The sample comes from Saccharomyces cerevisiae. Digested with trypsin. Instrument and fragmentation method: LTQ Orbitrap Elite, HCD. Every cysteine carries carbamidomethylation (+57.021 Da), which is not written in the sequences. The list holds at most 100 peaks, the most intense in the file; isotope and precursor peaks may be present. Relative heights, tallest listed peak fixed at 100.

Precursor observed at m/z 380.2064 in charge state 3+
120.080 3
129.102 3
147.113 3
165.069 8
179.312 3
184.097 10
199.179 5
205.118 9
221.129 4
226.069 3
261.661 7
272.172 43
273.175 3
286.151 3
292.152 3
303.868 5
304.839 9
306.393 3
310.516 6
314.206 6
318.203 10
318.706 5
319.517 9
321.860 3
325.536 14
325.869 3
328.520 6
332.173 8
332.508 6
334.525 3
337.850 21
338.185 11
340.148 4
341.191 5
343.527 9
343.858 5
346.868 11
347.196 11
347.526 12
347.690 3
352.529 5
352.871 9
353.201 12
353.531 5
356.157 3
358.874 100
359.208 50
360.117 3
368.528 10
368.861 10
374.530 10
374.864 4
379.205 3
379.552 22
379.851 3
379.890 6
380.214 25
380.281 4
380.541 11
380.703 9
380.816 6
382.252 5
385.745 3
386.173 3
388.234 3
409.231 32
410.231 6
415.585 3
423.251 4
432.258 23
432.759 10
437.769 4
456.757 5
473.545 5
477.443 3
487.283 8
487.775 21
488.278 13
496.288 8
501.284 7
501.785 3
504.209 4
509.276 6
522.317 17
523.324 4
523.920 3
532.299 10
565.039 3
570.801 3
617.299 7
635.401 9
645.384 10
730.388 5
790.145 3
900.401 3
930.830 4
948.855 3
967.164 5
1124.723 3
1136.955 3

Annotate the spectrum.
272.172 y2 +PR | 409.231 y3 +H | 205.118 y3²⁺ | 522.317 y4 +I | 261.661 y4²⁺ | 635.401 y5 +I | 318.203 y5²⁺ | 432.258 y6²⁺ +K[Succinyl] | 496.288 y7²⁺ +Q | 504.209 b3 +M[Oxidation]QK[Succinyl] | 617.299 b4 +I | 730.388 b5 +I | 487.775 y7-NH3²⁺ | 358.874 precursor-CH4SO³⁺ | 374.530 precursor-NH3³⁺ | 273.175 y2 13C | 318.706 y5²⁺ 13C | 359.208 precursor-CH4SO³⁺ 13C | 374.864 precursor-NH3³⁺ 13C | 410.231 y3 13C | 432.759 y6²⁺ 13C | 488.278 y7-NH3²⁺ 13C | 523.324 y4 13C

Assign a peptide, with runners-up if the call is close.
M[Oxidation]QK[Succinyl]IIHPR - very high

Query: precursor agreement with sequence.
Error in ppm: +0.8 (calculated m/z 380.2061).

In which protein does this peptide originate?
Threonine dehydratase, mitochondrial (ILV1, P00927), residues 409 to 416.